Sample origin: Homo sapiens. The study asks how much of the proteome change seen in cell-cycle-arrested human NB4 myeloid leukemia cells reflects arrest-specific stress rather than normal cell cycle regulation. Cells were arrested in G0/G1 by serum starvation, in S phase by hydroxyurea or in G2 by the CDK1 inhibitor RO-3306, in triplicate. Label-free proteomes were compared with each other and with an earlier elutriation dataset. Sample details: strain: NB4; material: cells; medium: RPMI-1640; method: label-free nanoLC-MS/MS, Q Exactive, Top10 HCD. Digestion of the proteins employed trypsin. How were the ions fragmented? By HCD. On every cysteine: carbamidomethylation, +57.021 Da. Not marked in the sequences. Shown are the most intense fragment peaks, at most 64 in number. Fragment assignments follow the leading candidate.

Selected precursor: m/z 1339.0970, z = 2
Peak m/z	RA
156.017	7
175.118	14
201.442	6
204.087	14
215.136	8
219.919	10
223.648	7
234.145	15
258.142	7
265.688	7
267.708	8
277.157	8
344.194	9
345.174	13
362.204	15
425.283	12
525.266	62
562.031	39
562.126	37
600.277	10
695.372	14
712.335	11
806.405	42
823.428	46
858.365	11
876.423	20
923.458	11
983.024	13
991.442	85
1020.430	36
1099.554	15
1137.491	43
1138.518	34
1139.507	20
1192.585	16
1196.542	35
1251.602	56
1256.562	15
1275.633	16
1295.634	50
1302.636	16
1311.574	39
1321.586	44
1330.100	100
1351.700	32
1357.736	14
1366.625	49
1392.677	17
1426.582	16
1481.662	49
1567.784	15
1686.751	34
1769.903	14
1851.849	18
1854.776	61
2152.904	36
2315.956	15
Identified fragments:
m/z 234.15: y2 +SK
m/z 362.20: y3 +Q
m/z 525.27: y4 +Y
m/z 695.37: y6 +GI
m/z 823.43: y7 +Q
m/z 1196.54: y10 +EED
m/z 1311.57: y11 +D
m/z 1426.58: y12 +D
m/z 1686.75: y14 +FL
m/z 600.28: b5
m/z 876.42: b7 +YL
m/z 991.44: b8 +D
m/z 1138.52: b9 +F
m/z 1251.60: b10 +L
m/z 1366.63: b11 +D
m/z 1481.66: b12 +D
m/z 1854.78: b15 +EED
m/z 1020.43: b17++ +QG
m/z 2152.90: b18 +I
m/z 344.19: y3-H2O
m/z 345.17: y3-NH3
m/z 806.41: y7-NH3
m/z 1330.10: precursor-H2O++
m/z 277.16: internal-YL
Likeliest peptide: EAQRDYLDFLDDEEDQGIYQSK
Conf.: secure
Modified residues: none; Chemical formula: C115H169N29O45; Mass error: -1.2 ppm; Intensity explained: 60%; Protein: DNA replication licensing factor MCM3 (MCM3, P25205); Taxon: Homo sapiens; Measured neutral mass: 2676.179 Da; Residues whose order the peaks leave open: E1-D5, Y6-L7, E13-D15, S21-K22